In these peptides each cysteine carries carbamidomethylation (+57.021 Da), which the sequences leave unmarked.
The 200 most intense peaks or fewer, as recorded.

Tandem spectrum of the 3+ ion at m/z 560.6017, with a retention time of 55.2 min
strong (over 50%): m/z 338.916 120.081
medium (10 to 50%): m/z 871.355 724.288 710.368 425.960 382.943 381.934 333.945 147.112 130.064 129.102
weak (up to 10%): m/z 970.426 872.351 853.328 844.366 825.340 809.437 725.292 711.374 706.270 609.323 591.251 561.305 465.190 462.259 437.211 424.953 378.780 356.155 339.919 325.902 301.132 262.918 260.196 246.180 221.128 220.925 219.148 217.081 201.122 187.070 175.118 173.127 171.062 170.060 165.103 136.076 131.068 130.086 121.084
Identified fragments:
* 147.112 = y1 +K
* 246.180 = y2 +V
* 462.259 = y4 +SE
* 609.323 = y5 +F
* 710.368 = y6 +T
* 809.437 = y7 +V
* 437.211 = b4
* 724.288 = b7 +DGD
* 871.355 = b8 +F
* 970.426 = b9 +V
* 129.102 = y1-H2O
* 130.086 = y1-NH3
* 591.251 = b6-H2O
* 706.270 = b7-H2O
* 173.127 = int VT-CO
* 201.122 = int VT
* 217.081 = int SE
* 120.081 = Imm-F
* 121.084 = Imm-F 13C
* 711.374 = y6 13C
* 725.292 = b7 13C
* 872.351 = b8 13C
Rank 1: HGLEDGDFVTFSEVK
Estimated confidence: 0.99
Lower-ranked matches: none
Modifications: none; Elemental formula: C75H110N18O26; Calculated monoisotopic mass: 1678.7839 Da; Mass error: -0.4 ppm; Backbone bonds with an ion: 8 of 14; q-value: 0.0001; Species: Aspergillus brasiliensis; Order not shown by the fragments: H1-E4, D5-D7, S12-E13

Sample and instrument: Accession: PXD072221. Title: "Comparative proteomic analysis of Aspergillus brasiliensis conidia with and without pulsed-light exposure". The sample is from Aspergillus brasiliensis CBS 101740. Peptides were produced with trypsin as the protease. Instrument: Q Exactive HF.